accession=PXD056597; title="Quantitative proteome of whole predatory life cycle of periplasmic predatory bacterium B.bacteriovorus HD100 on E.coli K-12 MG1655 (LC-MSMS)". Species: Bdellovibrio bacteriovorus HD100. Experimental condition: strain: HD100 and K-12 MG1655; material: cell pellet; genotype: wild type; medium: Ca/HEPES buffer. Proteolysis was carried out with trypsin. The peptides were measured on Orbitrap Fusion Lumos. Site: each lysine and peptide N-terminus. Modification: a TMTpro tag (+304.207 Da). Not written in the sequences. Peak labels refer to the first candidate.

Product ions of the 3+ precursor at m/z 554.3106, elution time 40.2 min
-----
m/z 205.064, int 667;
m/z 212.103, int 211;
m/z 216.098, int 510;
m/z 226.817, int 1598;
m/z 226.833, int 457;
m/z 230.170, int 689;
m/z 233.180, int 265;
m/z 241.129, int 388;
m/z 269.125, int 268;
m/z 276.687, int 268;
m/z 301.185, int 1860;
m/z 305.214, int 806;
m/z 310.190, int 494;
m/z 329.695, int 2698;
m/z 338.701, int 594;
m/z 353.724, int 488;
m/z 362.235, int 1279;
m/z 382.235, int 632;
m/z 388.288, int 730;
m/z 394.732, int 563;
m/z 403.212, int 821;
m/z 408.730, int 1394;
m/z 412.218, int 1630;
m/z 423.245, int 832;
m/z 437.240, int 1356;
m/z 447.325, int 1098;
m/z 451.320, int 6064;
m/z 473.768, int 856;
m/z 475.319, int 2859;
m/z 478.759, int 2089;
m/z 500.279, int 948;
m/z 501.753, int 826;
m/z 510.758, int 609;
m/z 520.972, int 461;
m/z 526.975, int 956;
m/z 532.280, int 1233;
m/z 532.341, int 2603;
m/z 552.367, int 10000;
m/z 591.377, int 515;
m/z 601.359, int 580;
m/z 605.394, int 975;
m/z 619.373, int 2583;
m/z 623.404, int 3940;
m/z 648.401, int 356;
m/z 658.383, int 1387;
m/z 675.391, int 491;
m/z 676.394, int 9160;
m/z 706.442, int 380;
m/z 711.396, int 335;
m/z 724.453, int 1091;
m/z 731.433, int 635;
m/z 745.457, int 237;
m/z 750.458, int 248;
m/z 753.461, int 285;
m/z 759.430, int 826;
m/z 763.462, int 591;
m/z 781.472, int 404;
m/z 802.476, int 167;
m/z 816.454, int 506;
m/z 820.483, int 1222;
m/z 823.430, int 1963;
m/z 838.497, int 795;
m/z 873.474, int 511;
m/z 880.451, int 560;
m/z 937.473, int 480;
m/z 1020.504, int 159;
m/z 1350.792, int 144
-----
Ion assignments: 451.320 is y1, 552.367 is y2, 276.687 is y2(2+), 623.404 is y3, 724.453 is y4, 781.472 is y5, 838.497 is y6, 362.235 is b1, 475.319 is b2, 532.341 is b3, 619.373 is b4, 676.394 is b5, 823.430 is b6, 880.451 is b7, 937.473 is b8, 605.394 is y3-18, 706.442 is y4-18, 353.724 is y4-18(2+), 763.462 is y5-18, 382.235 is y5-18(2+), 820.483 is y6-18, 601.359 is b4-18, 658.383 is b5-18, 759.430 is b6-64, 816.454 is b7-64, 873.474 is b8-64, 1020.504 is b9-18, 447.325 is a2, 591.377 is a4, 648.401 is a5, 205.064 is internal GM[+15.9949], 216.098 is internal GGT, 305.214 is intact tag
Call: GIGSGM[+15.9949]GGTATK - confident
Modifications: oxidation on M6
Elemental formula: C57[13C]14H123N15[15N]4O23S
Theoretical neutral mass: 1659.9111 Da
Error: -0.7 ppm
Explained intensity: 67%
Protein match: Large ribosomal subunit protein uL15 (rplO, Q6MJ31)
Species: Bdellovibrio bacteriovorus
Neutral mass: 1659.910 Da
Order not shown by the fragments: none